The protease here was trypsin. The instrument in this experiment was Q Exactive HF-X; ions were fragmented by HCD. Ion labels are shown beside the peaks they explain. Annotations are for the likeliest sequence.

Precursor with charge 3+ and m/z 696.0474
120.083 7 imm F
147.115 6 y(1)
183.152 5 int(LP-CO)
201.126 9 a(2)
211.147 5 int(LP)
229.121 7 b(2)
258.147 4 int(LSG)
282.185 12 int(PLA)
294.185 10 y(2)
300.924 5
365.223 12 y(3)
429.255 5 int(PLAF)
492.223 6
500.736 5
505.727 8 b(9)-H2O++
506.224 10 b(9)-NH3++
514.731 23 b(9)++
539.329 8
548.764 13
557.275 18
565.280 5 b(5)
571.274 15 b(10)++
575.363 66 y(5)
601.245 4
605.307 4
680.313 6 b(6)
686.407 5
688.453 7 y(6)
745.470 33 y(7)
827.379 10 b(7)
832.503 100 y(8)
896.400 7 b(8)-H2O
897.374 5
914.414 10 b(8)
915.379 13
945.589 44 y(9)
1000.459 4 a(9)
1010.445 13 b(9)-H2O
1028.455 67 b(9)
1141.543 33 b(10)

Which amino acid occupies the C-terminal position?
K, that is, lysine.

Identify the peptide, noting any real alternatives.
IDAQHDFSNILSGLPLAFK
Reliability: 0.99
Close rivals: none in contention

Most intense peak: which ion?
Ion: y(8). m/z: 832.503. Corresponds to the last 8 residues (SGLPLAFK), charge 1+.